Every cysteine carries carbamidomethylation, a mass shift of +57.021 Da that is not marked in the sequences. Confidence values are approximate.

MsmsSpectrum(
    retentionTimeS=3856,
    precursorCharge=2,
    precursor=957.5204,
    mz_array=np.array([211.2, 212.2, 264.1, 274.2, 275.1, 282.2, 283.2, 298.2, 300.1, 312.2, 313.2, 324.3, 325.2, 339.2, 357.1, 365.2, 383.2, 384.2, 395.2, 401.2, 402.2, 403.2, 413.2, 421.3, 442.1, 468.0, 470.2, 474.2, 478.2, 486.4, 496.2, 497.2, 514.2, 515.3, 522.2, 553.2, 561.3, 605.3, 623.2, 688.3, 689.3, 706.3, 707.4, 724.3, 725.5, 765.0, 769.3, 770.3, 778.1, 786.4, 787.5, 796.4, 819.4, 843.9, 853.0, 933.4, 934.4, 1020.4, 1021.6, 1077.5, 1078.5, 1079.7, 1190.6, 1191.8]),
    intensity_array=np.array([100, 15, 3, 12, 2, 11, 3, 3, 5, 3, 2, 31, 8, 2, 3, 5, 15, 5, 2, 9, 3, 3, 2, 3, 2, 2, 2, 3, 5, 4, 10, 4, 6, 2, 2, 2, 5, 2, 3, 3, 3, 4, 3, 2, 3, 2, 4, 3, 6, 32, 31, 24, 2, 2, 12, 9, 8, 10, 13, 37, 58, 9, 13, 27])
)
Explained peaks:
ion	m/z
y2 +VR	274.2
y4 +AE	474.2
y5 +S	561.3
y6 +Q	689.3
y7 +P	786.4
y8 +F	933.4
y9 +S	1020.4
y10 +G	1077.5
y11 +I	1190.6
y15²⁺	796.4
b2 +PL	211.2
b3 +L	324.3
b4 +P	421.3
b5 +T	522.2
b6 +T	623.2
b7 +T	724.3
b6-H2O	605.3
b7-H2O	706.3
b8-H2O	819.4
First choice: PLLPTTTIGSFPQSAEVR [firm, 99%]
PTMs: none
Calculated monoisotopic mass: 1913.0258 Da
Error: +0.2 ppm
Explained intensity: 47%
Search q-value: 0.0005
Protein match: 5-methyltetrahydropteroyltriglutamate--homocysteine methyltransferase (metE, P80877)
Species: Bacillus subtilis

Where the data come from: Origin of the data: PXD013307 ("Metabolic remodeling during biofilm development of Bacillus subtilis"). The sample material stems from Bacillus subtilis subsp. subtilis NCIB 3610 = ATCC 6051 = DSM 10. Experimental condition: strain: NCIB 3610; material: pellicle biofilm cells; time: 32 h. The digestion used trypsin. Fragment ions were generated by HCD. The fragment scans are low resolution (about ±0.5 m/z).